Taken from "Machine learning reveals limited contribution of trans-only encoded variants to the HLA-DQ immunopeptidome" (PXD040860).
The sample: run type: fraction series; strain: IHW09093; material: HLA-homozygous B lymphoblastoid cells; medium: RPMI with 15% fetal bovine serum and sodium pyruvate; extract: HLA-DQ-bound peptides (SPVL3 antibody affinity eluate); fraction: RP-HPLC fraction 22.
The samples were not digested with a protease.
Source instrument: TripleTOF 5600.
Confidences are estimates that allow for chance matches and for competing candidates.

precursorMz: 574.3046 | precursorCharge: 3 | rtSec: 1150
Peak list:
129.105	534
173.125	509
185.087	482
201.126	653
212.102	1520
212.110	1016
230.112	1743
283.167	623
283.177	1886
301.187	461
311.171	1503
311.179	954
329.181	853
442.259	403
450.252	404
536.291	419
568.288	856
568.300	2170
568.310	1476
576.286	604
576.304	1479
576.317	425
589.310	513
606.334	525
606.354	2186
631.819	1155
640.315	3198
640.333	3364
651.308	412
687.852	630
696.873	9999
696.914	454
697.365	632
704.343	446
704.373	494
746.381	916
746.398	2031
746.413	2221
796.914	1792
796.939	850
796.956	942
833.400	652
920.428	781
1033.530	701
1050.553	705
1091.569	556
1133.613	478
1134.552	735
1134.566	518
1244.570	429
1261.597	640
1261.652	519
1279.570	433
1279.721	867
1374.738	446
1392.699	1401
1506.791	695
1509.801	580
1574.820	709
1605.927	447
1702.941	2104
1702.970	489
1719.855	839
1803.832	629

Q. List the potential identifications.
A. GATVIQTLSEDQRFR 99%

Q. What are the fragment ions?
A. y4 (606.354); y8 (1050.553); y9²⁺ (576.286); y10²⁺ (640.315); y11 (1392.699); y11²⁺ (696.873); y12²⁺ (746.398); y13²⁺ (796.914); b3 (230.112); b4 (329.181); b5 (442.259); y4-NH3 (589.310); y5-NH3 (704.343); y6-NH3 (833.400); y7-NH3 (920.428); y8-NH3 (1033.530); y9-NH3 (1134.552); y10-H2O (1261.652); y10-NH3²⁺ (631.819); y11-H2O (1374.738); y11-H2O²⁺ (687.852); y13-H2O (1574.820); b3-H2O (212.102); b4-H2O (311.171); a4 (301.187); p-H2O³⁺ (568.300); TV-CO internal (173.125); TV internal (201.126); y11²⁺ 13C (697.365)

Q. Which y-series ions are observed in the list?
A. y4, y8, y9, y10, y11, y12 and y13.

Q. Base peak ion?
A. m/z 696.873 is identified as y11²⁺, representing the last 11 residues (IQTLSEDQRFR), charge 2+.

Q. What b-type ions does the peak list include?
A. b3, b4 and b5.

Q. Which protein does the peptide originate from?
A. Platelet-activating factor acetylhydrolase (PLA2G7, Q13093), residues 276 to 290.